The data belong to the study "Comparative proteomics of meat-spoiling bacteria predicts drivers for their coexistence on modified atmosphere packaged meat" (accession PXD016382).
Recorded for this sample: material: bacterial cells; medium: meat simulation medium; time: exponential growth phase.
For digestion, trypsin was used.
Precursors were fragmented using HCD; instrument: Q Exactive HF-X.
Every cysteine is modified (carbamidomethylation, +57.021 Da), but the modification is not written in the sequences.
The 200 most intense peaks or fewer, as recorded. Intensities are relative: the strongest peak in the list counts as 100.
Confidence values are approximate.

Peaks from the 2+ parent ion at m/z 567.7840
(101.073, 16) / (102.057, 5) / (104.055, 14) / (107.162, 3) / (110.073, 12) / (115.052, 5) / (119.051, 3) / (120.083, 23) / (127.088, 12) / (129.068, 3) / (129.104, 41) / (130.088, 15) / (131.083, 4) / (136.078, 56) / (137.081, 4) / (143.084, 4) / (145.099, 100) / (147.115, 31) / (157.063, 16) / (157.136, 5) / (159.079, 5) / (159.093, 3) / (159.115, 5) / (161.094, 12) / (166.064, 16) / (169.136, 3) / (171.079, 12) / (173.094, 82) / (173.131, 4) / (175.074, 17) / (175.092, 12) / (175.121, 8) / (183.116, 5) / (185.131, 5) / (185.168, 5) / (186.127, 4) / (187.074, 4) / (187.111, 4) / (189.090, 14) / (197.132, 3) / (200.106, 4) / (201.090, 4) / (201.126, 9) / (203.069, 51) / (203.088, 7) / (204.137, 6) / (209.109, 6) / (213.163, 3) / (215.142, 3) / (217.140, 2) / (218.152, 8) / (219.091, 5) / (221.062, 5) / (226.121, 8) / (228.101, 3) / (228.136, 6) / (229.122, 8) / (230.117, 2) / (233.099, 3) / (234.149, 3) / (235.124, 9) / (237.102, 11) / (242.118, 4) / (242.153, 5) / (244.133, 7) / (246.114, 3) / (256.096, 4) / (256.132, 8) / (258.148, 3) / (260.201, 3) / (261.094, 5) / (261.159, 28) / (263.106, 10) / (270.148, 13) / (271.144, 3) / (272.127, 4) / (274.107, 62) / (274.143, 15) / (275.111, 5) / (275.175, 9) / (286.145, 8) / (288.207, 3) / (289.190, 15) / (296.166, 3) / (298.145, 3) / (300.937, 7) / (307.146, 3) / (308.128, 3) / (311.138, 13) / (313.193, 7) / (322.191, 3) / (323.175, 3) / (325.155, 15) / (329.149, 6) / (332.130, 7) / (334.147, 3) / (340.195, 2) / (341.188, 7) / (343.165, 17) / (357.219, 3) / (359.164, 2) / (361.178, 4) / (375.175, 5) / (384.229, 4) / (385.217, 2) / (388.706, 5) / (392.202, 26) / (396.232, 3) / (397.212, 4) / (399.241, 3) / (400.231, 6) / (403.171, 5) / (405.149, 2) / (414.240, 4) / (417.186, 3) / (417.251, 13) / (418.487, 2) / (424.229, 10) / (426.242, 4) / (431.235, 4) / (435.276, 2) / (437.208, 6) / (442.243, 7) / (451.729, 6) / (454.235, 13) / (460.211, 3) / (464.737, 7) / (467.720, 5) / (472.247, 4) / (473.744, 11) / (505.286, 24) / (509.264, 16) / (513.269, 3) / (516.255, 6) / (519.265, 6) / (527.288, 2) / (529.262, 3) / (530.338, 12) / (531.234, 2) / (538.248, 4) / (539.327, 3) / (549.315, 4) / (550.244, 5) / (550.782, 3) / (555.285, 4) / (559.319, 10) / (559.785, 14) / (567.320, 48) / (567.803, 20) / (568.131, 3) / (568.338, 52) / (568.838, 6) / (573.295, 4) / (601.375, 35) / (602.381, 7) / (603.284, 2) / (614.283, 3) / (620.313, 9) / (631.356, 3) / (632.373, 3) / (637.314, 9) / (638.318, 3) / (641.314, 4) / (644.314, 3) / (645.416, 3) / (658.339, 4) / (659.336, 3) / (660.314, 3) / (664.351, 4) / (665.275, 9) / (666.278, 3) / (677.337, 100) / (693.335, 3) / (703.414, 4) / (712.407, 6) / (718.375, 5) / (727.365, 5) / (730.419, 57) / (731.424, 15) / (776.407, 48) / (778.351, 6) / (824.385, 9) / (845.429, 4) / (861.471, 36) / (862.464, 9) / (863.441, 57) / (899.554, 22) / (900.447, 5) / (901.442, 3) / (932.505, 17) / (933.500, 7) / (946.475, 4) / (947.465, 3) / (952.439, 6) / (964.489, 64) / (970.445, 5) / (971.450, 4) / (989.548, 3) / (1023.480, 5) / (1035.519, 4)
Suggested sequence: SDAMEAIQAAK
Confidence: very high
Lower-ranked matches: none
Elemental formula: C46H79N13O18S
Calculated monoisotopic mass: 1133.5387 Da
Error: +13.0 ppm
Intensity explained: 24%
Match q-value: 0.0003
Source protein: PTS lactose/cellobiose transporter subunit IIA (RAK27_08295, A0AAW9K2G7)
Location: 22-32
Taxon: Carnobacterium maltaromaticum
Precursor neutral mass: 1133.553 Da
Labelled peaks: b3 at 274.11; y7 at 730.42; b2 at 203.07; y1-H2O at 129.10; y6 at 601.38; y1 at 147.12; y9 at 932.51; a2 at 175.07; imm(Q) at 101.07; y1-NH3 at 130.09; y7 iso1 at 731.42; y3 at 289.19; imm(M) at 104.06; y4 at 417.25; y5 at 530.34; y2-NH3 at 201.13; y2 at 218.15; y6 iso1 at 602.38; internal AIQ at 313.19; y9 iso1 at 933.50; internal AME at 332.13; y7-H2O at 712.41; b3 iso1 at 275.11; internal AMEA at 403.17; imm(E) at 102.06; b10-H2O at 970.45; b3-H2O at 256.10; y8^2 at 431.24; internal AIQA at 384.23; b10-H2O iso1 at 971.45; y4-H2O at 399.24; a3 at 246.11; internal QAA at 271.14; b4 at 405.15